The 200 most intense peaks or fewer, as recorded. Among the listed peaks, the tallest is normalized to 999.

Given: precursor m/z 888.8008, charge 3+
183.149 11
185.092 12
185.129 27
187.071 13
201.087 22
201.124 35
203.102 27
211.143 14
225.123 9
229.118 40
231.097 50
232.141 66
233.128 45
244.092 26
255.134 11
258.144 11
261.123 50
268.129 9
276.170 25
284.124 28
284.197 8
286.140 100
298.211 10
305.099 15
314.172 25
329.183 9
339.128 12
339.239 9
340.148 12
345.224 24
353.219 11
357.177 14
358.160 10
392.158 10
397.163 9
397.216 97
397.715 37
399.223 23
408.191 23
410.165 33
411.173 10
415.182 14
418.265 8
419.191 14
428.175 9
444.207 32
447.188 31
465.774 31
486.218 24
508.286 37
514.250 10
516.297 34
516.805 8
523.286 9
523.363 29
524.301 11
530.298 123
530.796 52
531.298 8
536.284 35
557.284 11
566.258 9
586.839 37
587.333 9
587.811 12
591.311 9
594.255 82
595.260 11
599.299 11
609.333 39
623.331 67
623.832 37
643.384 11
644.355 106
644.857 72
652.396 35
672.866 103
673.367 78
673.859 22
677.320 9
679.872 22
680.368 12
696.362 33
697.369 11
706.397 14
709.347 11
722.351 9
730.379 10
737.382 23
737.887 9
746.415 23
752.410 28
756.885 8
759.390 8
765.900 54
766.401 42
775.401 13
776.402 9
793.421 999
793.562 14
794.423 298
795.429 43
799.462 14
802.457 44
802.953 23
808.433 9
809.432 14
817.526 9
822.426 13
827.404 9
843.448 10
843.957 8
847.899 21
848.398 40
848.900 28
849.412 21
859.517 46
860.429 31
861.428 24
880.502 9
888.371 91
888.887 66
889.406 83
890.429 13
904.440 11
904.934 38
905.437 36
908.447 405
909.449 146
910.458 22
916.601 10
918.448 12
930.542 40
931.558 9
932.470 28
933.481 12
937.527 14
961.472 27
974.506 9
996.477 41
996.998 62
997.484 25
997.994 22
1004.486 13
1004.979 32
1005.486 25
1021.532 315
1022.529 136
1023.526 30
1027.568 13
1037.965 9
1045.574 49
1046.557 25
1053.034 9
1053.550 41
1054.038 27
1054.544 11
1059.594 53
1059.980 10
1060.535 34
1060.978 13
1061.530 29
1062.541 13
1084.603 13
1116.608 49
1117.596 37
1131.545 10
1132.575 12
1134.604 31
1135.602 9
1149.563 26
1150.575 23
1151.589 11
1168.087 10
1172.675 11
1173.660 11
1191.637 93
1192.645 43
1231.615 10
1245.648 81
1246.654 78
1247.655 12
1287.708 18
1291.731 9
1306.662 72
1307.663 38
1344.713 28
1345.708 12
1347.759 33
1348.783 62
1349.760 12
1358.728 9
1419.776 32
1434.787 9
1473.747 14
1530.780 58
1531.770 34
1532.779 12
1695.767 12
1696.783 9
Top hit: ADPYFKPILAELDGLLDPSTYIGR
ID confidence: 99%
Chemical formula: C124H190N28O37; Theoretical neutral mass: 2663.3847 Da; Precursor error: -1.5 ppm; Share of listed intensity explained: 60%; Cleavages seen: 19 of 23; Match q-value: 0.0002; Source protein: Adenylosuccinate lyase (PSYICH_LOCUS4437, A0A9P0CN10); Residues: 429-452; Taxon: Psylliodes chrysocephalus; Observed mass: 2663.381 Da; Residues the ladder does not order: A1-D2, P7-L9, G23-R24
Assigned peaks: 232.141 y2 | 345.224 y3 | 508.286 y4 | 609.333 y5 | 696.362 y6 | 793.421 y7 | 397.216 y7++ | 908.447 y8 | 1021.532 y9 | 1134.604 y10 | 1191.637 y11 | 1306.662 y12 | 187.071 b2 | 284.124 b3 | 447.188 b4 | 594.255 b5 | 722.351 b6 | 1045.574 b9 | 523.286 b9++ | 1116.608 b10 | 1245.648 b11 | 623.331 b11++ | 1358.728 b12 | 679.872 b12++ | 1473.747 b13 | 737.382 b13++ | 1530.780 b14 | 765.900 b14++ | 822.426 b15++ | 775.401 y7-H2O | 890.429 y8-H2O | 1117.596 y10-NH3 | 587.811 y11-NH3++ | 1027.568 b9-H2O | 756.885 b14-H2O++ | 419.191 a4 | 566.258 a5 | 183.149 int PI-CO | 185.092 int PS | 185.129 int LA | 201.087 int AE | 201.124 int LD-CO | 211.143 int PI | 229.118 int LD | 233.128 int PY-CO | 261.123 int PY | 276.170 int FK | 284.197 int GLL | 286.140 int LDG | 298.211 int ILA | 314.172 int LAE | 339.239 int KPI | 340.148 int ELD-H2O | 358.160 int ELD | 399.223 int LDGL | 408.191 int PYF | 415.182 int ELDG | 536.284 int PYFK | 397.715 y7++ 13C | 595.260 b5 13C | 623.832 b11++ 13C | 680.368 b12++ 13C | 697.369 y6 13C | 737.887 b13++ 13C | 766.401 b14++ 13C | 776.402 y7-H2O 13C | 794.423 y7 13C | 795.429 y7 13C2 | 909.449 y8 13C | 910.458 y8 13C2 | 1022.529 y9 13C | 1023.526 y9 13C2 | 1135.602 y10 13C | 1192.645 y11 13C | 1246.654 b11 13C | 1247.655 b11 13C2 | 1307.663 y12 13C

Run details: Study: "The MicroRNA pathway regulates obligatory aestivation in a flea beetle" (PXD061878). Organism of origin: Psylliodes chrysocephalus. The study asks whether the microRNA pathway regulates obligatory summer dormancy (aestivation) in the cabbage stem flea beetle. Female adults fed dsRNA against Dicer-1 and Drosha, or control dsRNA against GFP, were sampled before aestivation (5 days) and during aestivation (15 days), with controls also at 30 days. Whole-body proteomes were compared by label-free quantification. Whole bodies of four females pooled, urea/thiourea extraction, chloroform/methanol precipitation, trypsin digestion in RapiGest, C18 StageTip cleanup; nano-LC reversed phase on Q Exactive HF, data-dependent top-10 HCD, label-free quantification in MaxQuant. Recorded for this sample: material: whole body, adult females (pool of 4). The protein sample was treated with trypsin for digestion. Precursor fragmentation: HCD.